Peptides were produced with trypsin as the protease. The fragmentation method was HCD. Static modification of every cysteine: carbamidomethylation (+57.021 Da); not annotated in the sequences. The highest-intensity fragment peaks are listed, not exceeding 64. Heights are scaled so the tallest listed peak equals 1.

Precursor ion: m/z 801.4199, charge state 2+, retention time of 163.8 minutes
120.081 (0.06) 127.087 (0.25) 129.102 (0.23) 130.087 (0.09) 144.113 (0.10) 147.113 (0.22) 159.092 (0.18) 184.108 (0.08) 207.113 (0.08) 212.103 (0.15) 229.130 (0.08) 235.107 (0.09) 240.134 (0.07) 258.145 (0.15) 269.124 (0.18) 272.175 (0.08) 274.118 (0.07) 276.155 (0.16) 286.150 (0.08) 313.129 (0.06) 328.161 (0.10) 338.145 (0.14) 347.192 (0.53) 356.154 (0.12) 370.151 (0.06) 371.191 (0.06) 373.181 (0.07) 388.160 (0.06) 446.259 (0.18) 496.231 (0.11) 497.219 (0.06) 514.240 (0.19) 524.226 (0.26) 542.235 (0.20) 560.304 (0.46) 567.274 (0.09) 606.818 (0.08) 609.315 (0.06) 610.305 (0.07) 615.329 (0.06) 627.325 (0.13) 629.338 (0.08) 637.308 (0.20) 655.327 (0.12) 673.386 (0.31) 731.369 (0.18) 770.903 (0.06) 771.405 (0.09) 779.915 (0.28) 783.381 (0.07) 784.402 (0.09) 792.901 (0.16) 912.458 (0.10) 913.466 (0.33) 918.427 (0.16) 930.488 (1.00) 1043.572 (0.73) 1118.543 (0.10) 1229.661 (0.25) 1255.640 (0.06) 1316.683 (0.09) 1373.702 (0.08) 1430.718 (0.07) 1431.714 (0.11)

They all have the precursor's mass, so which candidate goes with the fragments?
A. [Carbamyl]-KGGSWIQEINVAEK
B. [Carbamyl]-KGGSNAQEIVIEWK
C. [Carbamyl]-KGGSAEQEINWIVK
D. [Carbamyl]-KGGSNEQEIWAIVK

[Carbamyl]-KGGSWIQEINVAEK, option A.

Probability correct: 99%
Peak annotations:
129.102 → y(1)-H2O
130.087 → y(1)-NH3
144.113 → a(1)
147.113 → y(1)
159.092 → imm. W
212.103 → b(2)-NH3
229.130 → b(2)
258.145 → y(2)-H2O
269.124 → b(3)-NH3
274.118 → internal-SW
276.155 → y(2)
286.150 → b(3)
347.192 → y(3)
356.154 → b(4)-NH3
371.191 → internal-IQE
373.181 → b(4)
388.160 → internal-GGSW
446.259 → y(4)
542.235 → b(5)-NH3
560.304 → y(5)
606.818 → y(10)-NH3++
615.329 → y(10)++
673.386 → y(6)
783.381 → b(7)-NH3
792.901 → precursor-NH3++
913.466 → y(8)-NH3
930.488 → y(8)
1043.572 → y(9)
1229.661 → y(10)
1255.640 → b(11)
1316.683 → y(11)
1373.702 → y(12)
1430.718 → y(13)
1431.714 → y(13) 13C